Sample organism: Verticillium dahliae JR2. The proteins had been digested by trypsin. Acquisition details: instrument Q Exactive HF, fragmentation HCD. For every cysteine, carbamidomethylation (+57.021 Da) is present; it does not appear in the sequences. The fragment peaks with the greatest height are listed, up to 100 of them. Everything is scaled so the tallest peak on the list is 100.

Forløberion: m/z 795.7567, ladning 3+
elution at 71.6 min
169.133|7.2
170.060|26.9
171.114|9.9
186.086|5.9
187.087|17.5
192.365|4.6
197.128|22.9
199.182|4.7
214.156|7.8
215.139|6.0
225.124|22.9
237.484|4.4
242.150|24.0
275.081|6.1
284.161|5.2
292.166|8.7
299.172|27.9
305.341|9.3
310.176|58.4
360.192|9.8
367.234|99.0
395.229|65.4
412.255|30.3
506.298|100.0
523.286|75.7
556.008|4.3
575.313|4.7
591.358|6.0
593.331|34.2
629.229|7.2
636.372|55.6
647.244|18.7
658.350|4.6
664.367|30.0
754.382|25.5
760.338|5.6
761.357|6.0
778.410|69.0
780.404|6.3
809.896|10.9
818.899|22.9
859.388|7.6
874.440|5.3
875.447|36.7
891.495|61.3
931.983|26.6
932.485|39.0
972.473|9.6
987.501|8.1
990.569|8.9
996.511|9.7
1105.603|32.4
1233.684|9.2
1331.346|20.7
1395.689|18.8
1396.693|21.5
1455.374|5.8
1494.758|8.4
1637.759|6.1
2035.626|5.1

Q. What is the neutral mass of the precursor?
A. 2384.248 Da, i.e. (m/z − 1.00728) × 3.

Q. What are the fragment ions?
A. 310.176 (y2 +YK); 506.298 (y4 +PV); 593.331 (y5 +S); 664.367 (y6 +A); 778.410 (y7 +N); 891.495 (y8 +L); 990.569 (y9 +V); 1233.684 (y11 +KD); 754.382 (y13(2+) +NC); 818.899 (y14(2+) +E); 875.447 (y15(2+) +I); 931.983 (y16(2+) +L); 225.124 (b2 +(-17.03)-QL); 395.229 (b4 +GL); 523.286 (b5 +Q); 636.372 (b6 +L); 1395.689 (b12); 1494.758 (b13 +V); 292.166 (y2-H2O); 575.313 (y5-H2O); 809.896 (y14-H2O(2+)); 987.501 (y17-NH3(2+)); 197.128 (a2); 367.234 (a4); 171.114 (int LG); 186.086 (int NA); 214.156 (int LQ-CO); 242.150 (int LQ); 275.081 (int NC); 284.161 (int SPV); 299.172 (int GLQ); 360.192 (int PVY); 412.255 (int LGLQ); 932.485 (y16(2+) M+1); 1396.693 (b12 M+1)

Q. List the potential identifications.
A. (-17.03)-QLGLQLIENCKDVLNASPVYK
Match confidence: confident
Alternative assignments: none

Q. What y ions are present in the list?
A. y2, y4, y5, y6, y7, y8, y9, y11, y13, y14, y15 and y16.

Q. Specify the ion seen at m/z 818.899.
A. m/z 818.899 is due to y14(2+), that is, the last 14 residues (ENCKDVLNASPVYK), charge 2+.